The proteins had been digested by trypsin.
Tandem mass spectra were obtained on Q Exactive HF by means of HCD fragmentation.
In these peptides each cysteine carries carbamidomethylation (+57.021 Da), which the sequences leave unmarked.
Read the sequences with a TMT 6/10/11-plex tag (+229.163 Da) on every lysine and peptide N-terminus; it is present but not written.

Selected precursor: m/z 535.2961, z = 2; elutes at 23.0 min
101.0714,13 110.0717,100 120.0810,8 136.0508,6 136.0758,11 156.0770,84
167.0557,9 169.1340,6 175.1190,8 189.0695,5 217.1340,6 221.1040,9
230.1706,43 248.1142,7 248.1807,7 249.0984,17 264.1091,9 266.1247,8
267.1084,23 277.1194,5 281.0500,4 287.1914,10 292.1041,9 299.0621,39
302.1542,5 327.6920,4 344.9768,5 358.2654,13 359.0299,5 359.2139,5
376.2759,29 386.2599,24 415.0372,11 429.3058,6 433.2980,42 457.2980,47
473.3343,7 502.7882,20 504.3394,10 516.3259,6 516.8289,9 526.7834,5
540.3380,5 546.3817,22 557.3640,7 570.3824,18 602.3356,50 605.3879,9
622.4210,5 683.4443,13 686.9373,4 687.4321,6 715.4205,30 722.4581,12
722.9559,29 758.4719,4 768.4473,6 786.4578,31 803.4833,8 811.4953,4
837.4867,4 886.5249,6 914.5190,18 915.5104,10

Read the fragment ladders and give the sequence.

Precursor at m/z 535.2961 and 2+, hence neutral mass 1068.578 Da.

b series, read from the N-terminus, starting from a proton (1.007):
b1 287.1914: +286.1841 = G with the terminal +229.16
b(n) 602.3356: +315.1442 = a gap, left open
b(n) 715.4205: +113.0849 = L/I
b(n) 786.4578: +71.0373 = A
b(n) 914.5190: +128.0612 = Q
The last b ion falls 137.06 short of MH+ minus water, which corresponds to H

Partial sequence: G[315.1442]LAQH. Mass does not tell L from I, so L stands for either.

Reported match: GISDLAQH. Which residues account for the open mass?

315.1442 = ISD (calculated 315.143)
Its calculated mass is 1068.577 Da, and the precursor gives 1068.578.

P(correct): 98%
Annotation: y1 +H = 156.08, b1 +G = 287.19, b4 +ISD = 602.34, b5 +L = 715.42, b6 +A = 786.46, b7 +Q = 914.52, y2-H2O = 266.12, y2-NH3 = 267.11, b6-H2O = 768.45, a7 = 886.52, precursor-NH3++ = 526.78, immonium Q = 101.07, immonium H = 110.07, whole tag = 230.17